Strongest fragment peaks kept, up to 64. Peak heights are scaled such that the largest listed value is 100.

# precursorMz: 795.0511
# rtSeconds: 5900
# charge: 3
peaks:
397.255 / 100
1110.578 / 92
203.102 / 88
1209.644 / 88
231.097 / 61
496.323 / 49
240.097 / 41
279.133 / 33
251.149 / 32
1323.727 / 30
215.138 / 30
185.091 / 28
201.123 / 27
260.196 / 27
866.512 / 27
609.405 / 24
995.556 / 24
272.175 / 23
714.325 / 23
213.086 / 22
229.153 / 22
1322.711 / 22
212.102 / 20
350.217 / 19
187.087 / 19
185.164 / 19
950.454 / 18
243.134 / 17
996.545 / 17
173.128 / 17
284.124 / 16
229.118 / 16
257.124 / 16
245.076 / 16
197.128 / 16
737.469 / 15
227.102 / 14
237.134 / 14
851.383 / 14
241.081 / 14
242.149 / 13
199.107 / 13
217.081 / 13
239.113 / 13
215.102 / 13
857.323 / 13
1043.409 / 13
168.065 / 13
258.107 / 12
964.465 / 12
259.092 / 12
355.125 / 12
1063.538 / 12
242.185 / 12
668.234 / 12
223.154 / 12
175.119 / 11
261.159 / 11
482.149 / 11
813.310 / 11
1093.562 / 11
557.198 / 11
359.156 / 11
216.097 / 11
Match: TEQQDDGTWIVDEEQIVHLK, 0.99
PTMs: none
Error: -1.0 ppm
Intensity explained: 62%
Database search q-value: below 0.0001
Species: Danio rerio
Stretches of unproven order: T1-E2, Q4-W9, L19-K20
Annotation: y2 +LK = 260.196 | y3 +H = 397.255 | y4 +V = 496.323 | y5 +I = 609.405 | y6 +Q = 737.469 | y7 +E = 866.512 | y8 +E = 995.556 | y9 +D = 1110.578 | y10 +V = 1209.644 | y11 +I = 1322.711 | b2 +TE = 231.097 | b3 +Q = 359.156 | y2-18 = 242.185 | y9-17 = 1093.562 | b2-18 = 213.086 | b8-18 = 857.323 | b9-18 = 1043.409 | a2 = 203.102 | internal VD = 215.102 | internal DE-28 = 217.081 | internal HL-28 = 223.154 | internal VH = 237.134 | internal EQ-18 = 240.097 | internal EE-18 = 241.081 | internal QI = 242.149 | internal DE = 245.076 | internal HL = 251.149 | internal QQ = 257.124 | internal EQ = 258.107 | internal EE = 259.092 | internal IVH = 350.217

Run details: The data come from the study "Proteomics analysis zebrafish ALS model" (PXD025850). Organism(s): Danio rerio. Sample details: material: whole larvae; time: 6 days post fertilization. Digest: trypsin. Measured on Q Exactive.